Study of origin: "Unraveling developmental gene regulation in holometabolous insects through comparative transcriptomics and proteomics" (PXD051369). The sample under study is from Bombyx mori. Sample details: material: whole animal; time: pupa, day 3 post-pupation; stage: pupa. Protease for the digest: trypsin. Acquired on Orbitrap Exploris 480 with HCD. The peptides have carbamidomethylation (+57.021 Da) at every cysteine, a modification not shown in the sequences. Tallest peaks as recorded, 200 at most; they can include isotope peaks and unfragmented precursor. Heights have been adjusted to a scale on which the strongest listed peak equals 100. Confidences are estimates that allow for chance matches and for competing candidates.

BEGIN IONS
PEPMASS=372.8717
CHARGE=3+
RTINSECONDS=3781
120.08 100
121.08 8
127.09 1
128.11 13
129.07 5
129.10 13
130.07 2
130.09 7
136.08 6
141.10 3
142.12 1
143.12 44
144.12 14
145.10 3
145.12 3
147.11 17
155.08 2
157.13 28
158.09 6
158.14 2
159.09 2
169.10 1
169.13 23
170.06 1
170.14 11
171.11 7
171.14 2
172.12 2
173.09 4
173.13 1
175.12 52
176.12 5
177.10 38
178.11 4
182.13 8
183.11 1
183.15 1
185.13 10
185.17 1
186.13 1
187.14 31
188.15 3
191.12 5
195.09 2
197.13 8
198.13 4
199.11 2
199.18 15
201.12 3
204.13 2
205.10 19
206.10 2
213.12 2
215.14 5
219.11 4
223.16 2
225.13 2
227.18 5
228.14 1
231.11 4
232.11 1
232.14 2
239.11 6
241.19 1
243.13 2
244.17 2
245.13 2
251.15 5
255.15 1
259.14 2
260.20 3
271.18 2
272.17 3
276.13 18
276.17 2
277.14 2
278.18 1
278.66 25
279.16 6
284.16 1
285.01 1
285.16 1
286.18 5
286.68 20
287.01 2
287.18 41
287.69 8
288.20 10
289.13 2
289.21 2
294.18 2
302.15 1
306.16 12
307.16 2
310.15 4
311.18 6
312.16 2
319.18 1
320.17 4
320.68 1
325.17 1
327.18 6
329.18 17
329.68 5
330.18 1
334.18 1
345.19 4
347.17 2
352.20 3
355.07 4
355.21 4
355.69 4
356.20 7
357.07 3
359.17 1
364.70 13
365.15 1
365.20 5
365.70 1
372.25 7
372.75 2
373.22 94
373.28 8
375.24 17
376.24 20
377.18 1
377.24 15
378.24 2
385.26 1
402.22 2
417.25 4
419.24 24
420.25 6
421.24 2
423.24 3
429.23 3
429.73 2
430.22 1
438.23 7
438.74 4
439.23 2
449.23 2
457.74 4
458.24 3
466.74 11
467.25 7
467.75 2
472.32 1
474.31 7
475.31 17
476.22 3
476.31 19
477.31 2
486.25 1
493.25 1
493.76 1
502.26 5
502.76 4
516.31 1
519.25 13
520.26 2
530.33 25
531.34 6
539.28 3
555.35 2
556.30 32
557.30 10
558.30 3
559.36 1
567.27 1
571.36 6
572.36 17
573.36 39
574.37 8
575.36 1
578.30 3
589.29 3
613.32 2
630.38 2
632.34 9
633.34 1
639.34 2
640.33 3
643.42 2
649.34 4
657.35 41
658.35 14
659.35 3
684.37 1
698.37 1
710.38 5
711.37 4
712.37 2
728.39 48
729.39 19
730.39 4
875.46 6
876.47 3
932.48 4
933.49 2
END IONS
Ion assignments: 175.12 -> y1 +R | 306.16 -> y2 +M | 419.24 -> y3 +L | 556.30 -> y4 +H | 278.66 -> y4 2+ | 657.35 -> y5 +T | 329.18 -> y5 2+ | 728.39 -> y6 +A | 364.70 -> y6 2+ | 875.46 -> y7 +F | 438.23 -> y7 2+ | 932.48 -> y8 +G | 466.74 -> y8 2+ | 502.26 -> y9 2+ +A | 185.13 -> b2 +IA | 698.37 -> b7 | 158.09 -> y1-NH3 | 289.13 -> y2-NH3 | 402.22 -> y3-NH3 | 539.28 -> y4-NH3 | 639.34 -> y5-H2O | 320.17 -> y5-H2O 2+ | 710.38 -> y6-H2O | 711.37 -> y6-NH3 | 355.69 -> y6-H2O 2+ | 429.23 -> y7-H2O 2+ | 457.74 -> y8-H2O 2+ | 493.25 -> y9-H2O 2+ | 157.13 -> a2 | 129.07 -> internal AG | 145.10 -> internal AT-CO | 155.08 -> internal AT-H2O | 173.09 -> internal AT | 177.10 -> internal GF-CO | 191.12 -> internal FA-CO | 205.10 -> internal GF | 219.11 -> internal FA | 223.16 -> internal HL-CO | 239.11 -> internal TH | 245.13 -> internal LM | 251.15 -> internal HL | 276.13 -> internal AGF | 310.15 -> internal ATH | 347.17 -> internal AGFA | 352.20 -> internal THL | 377.18 -> internal GFAT | 423.24 -> internal ATHL | 120.08 -> immonium F | 121.08 -> immonium F 13C | 158.14 -> a2 13C | 176.12 -> y1 13C | 178.11 -> internal GF-CO 13C | 206.10 -> internal GF 13C | 277.14 -> internal AGF 13C | 279.16 -> y4 2+ 13C | 307.16 -> y2 13C | 320.68 -> y5-H2O 2+ 13C | 329.68 -> y5 2+ 13C | 330.18 -> y5 2+ 13C2 | 420.25 -> y3 13C | 429.73 -> y7-H2O 2+ 13C | 438.74 -> y7 2+ 13C | 467.25 -> y8 2+ 13C | 467.75 -> y8 2+ 13C2 | 502.76 -> y9 2+ 13C | 557.30 -> y4 13C | 558.30 -> y4 13C2 | 658.35 -> y5 13C | 712.37 -> y6-NH3 13C | 729.39 -> y6 13C | 730.39 -> y6 13C2 | 876.47 -> y7 13C | 933.49 -> y8 13C
Sequence: IAGFATHLMR (99%)
Modifications: none; Share of listed intensity explained: 46%; Backbone bonds with an ion: 9 of 9; Protein's organism: Bombyx mori; Neutral mass: 1115.593 Da; Stretches of unproven order: none